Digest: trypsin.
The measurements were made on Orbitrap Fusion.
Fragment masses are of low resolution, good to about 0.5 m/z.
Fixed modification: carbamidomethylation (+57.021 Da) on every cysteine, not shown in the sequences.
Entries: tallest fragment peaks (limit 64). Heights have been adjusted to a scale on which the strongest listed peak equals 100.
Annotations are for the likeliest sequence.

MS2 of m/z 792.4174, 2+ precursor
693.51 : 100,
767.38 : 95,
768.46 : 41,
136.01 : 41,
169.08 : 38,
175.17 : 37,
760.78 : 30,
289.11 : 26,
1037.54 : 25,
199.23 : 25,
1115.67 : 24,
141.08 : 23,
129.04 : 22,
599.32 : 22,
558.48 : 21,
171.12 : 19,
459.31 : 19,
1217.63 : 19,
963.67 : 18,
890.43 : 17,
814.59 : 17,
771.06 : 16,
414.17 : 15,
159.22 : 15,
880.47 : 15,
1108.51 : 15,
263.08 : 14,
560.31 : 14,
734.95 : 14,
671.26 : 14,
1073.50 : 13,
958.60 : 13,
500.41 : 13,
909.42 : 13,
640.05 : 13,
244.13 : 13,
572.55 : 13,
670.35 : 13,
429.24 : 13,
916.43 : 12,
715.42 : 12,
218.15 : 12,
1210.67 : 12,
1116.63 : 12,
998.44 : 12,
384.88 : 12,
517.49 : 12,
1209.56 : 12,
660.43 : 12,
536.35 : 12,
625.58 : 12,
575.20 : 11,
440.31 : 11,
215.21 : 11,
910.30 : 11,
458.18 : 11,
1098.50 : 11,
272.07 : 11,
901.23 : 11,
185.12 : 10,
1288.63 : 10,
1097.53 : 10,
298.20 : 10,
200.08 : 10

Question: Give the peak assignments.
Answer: 218.15 y2 +AK | 289.11 y3 +A | 459.31 y5 +AV | 572.55 y6 +L | 671.26 y7 +V | 958.60 y10 +GDD | 1073.50 y11 +D | 1217.63 y13 +GS | 1288.63 y14 +A | 693.51 y15++ +P | 199.23 b2 +VV | 129.04 y1-H2O | 171.12 a2

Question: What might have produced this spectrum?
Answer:
- VVPAGSDGDDVLAVAAK (0.99)

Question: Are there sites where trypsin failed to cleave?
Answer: Missed cleavages: none.

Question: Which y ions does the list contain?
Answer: y2, y3, y5, y6, y7, y10, y11, y13, y14 and y15.